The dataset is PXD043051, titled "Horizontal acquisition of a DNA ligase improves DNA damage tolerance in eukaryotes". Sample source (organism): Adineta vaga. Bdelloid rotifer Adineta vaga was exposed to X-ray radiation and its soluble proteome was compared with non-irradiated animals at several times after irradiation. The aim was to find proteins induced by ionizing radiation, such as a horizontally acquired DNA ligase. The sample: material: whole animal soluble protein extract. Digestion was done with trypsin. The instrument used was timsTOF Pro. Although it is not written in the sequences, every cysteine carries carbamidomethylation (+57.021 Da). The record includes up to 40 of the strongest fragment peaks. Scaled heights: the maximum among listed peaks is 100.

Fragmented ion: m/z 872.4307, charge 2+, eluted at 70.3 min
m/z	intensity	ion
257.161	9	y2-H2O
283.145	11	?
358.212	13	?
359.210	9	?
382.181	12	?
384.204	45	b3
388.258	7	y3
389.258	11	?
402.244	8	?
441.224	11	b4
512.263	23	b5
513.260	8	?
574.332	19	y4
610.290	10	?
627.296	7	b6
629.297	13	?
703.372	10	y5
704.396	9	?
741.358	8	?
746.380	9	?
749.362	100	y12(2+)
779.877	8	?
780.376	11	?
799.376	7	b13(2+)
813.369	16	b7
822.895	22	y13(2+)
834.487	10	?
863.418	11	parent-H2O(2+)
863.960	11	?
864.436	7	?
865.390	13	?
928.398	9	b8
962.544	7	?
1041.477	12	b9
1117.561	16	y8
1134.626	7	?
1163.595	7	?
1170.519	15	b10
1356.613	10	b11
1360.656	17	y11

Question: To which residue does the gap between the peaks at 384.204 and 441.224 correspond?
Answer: The spacing comes out at 57.020. That corresponds to glycine (G), residue mass 57.021.

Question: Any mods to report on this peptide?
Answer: No, there is none to report.

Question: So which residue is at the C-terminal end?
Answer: Lysine, symbol K.

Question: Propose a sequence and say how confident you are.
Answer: VFHGADWDIEWLQK [0.99]

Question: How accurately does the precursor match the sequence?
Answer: By calculation the m/z is 872.4281, which means an error of +3.0 ppm.

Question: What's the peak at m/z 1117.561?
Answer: m/z 1117.561 represents y8, namely the last 8 residues (WDIEWLQK), charge 1+.

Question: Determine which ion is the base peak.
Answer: At m/z 749.362 the ion is y12(2+), which denotes the last 12 residues (HGADWDIEWLQK), charge 2+.

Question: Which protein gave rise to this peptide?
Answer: Exosome complex component 10 homolog (EDS130_LOCUS9034, A0A813YKW1, Adineta ricciae), residues 291 to 304 (shared; other genes: 7).